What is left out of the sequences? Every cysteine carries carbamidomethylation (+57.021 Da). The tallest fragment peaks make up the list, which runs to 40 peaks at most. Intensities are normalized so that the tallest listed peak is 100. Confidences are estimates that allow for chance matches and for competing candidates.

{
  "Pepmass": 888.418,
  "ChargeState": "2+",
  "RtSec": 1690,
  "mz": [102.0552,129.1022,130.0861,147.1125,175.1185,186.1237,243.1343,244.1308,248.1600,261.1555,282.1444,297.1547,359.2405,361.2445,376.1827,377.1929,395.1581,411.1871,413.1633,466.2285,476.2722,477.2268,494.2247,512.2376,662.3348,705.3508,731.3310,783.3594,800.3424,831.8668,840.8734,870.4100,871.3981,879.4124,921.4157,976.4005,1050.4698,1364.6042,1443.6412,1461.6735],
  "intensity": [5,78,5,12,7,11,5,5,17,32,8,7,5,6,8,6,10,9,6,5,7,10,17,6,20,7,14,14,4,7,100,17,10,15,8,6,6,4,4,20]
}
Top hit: EGKPGGTVESGN[Deamidated]GEDLTK
Probability: 95%
Modified residues: deamidation on N12 | Elemental formula: C72H118N20O32 | Intensity explained: 40% | Bonds covered: 8 of 17 | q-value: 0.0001 | Species: Homo sapiens | Precursor neutral mass: 1774.821 Da
Labelled peaks: a1 = 102.0552, y1-18 = 129.1022, y1-17 = 130.0861, y1 = 147.1125, y2 = 248.1600, b3-18 = 297.1547, y3 = 361.2445, y4 = 476.2722, y6 = 662.3348, y15^2 = 731.3310, precursor-18^2 = 879.4124, y9 = 921.4157, y14 = 1364.6042, y15 = 1461.6735

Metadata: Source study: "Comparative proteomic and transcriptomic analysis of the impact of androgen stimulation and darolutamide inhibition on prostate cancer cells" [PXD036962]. Source organism: Homo sapiens. Sample details: strain: VCaP; material: prostate cancer cell line. Digest: trypsin. Peptides were fragmented with HCD and the spectra were recorded on Q Exactive Plus.